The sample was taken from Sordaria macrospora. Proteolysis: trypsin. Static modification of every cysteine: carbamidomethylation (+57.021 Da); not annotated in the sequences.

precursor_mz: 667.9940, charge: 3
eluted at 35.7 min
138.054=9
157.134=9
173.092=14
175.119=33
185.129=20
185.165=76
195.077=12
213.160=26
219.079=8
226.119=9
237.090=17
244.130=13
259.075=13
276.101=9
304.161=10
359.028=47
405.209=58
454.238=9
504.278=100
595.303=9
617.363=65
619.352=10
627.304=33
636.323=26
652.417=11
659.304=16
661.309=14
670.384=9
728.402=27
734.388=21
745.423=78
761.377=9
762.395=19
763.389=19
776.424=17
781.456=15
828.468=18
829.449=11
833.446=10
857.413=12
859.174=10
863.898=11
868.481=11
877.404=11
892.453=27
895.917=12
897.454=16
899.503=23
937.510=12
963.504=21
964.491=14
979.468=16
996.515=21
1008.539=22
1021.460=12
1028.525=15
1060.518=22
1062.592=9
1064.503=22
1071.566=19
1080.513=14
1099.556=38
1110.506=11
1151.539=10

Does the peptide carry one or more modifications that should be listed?
Yep: oxidation on M7 and oxidation on M11.

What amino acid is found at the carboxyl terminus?
R, arginine.

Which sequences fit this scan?
VIDKYDM[Oxidation]GTAM[Oxidation]QLVTER (prob. 99%)

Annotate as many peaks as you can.
173.092 is int(TA) | 175.119 is y1 | 185.165 is a2 | 213.160 is b2 | 219.079 is int(AM[Oxidation]) | 244.130 is y4-NH3++ | 276.101 is int(M[Oxidation]Q) | 304.161 is y2 | 405.209 is y3 | 504.278 is y4 | 617.363 is y5 | 619.352 is b5 | 728.402 is y6-NH3 | 745.423 is y6 | 892.453 is y7 | 963.504 is y8 | 1021.460 is b9-H2O | 1110.506 is b10

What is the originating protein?
BTB domain-containing protein (SMACR_08971, A0A8S8ZC95), residues 107 to 123.